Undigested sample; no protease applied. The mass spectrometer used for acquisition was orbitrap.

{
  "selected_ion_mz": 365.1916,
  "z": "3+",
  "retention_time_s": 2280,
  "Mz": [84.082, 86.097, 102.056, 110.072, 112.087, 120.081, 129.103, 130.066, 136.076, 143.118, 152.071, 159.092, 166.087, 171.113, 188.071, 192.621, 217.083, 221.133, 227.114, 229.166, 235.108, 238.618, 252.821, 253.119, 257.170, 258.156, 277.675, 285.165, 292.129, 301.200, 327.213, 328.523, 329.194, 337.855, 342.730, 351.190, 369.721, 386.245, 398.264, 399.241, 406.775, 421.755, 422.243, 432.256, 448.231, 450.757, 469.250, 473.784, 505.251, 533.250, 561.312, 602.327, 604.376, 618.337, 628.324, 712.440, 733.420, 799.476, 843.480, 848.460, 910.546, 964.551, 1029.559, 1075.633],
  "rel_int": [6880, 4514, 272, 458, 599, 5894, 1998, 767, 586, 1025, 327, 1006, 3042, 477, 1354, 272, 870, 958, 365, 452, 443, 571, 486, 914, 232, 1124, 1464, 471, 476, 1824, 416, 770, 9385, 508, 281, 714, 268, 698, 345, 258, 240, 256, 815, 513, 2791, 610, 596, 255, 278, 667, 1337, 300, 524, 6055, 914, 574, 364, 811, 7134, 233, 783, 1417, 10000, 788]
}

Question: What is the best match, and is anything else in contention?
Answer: RTAM(ox)GLRSW
Confidence: 99%

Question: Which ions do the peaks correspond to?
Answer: 292.129 -> y2 | 448.231 -> y3 | 561.312 -> y4 | 618.337 -> y5 | 258.156 -> b2 | 329.194 -> b3 | 238.618 -> b4^2 | 533.250 -> b5 | 469.250 -> b5-CH4SO | 628.324 -> b6-H2O | 301.200 -> a3 | 327.213 -> GLR internal | 86.097 -> L/I immonium | 112.087 -> R-NH3 immonium | 159.092 -> W immonium

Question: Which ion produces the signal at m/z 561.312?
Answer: m/z: 561.312 | Ion: y4 | Description: the last 4 residues (LRSW), charge 1+

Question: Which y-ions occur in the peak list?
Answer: y2, y3, y4 and y5.

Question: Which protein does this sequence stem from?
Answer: Semaphorin-4B (SEMA4B, Q9NPR2), residues 3 to 11.

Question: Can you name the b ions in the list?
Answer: b2, b3, b4 and b5.